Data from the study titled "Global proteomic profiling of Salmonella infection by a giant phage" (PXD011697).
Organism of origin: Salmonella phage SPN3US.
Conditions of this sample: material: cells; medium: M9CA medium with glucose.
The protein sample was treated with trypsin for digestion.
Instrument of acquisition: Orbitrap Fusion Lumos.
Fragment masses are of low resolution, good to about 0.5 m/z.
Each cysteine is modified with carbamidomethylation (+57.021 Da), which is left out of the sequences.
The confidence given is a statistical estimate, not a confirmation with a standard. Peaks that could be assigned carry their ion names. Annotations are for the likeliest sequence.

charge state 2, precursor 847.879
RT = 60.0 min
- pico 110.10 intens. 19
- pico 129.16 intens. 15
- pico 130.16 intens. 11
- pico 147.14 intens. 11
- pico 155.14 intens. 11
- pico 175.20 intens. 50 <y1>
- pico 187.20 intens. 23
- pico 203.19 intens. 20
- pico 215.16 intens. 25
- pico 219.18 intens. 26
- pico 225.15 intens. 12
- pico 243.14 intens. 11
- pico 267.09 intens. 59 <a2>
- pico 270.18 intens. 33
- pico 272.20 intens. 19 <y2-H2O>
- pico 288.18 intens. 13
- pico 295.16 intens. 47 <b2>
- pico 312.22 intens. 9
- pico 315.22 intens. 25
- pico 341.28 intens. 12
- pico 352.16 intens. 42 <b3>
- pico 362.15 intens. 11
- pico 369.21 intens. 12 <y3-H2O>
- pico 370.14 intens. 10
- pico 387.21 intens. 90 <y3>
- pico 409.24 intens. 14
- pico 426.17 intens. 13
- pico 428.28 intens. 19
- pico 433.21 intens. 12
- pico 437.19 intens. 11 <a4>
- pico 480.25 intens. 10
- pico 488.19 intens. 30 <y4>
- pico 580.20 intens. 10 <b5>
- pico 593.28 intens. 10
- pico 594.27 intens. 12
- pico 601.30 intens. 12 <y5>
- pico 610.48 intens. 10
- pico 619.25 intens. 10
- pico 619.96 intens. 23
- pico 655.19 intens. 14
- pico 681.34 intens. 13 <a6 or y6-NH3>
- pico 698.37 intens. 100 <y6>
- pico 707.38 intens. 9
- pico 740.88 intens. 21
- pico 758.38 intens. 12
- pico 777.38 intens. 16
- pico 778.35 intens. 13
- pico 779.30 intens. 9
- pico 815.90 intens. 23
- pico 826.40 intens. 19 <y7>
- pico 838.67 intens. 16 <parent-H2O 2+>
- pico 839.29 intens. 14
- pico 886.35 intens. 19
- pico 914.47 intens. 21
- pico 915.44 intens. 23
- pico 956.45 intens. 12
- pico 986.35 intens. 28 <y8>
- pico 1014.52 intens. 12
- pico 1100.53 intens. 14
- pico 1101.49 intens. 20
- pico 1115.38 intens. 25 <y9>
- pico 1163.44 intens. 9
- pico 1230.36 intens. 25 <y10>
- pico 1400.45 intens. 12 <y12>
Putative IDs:
* M[+15.9949]FGLDECQPLTPDR 99%
Modifications: oxidation on M1 | Chemical formula: C71H111N19O25S2 | Calculated monoisotopic mass: 1693.7440 Da | Explained intensity: 47% | Backbone bonds with an ion: 11 of 13 | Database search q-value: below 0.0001 | Precursor neutral mass: 1693.743 Da | Order not fixed by the main ion series: M1-F2, P12-D13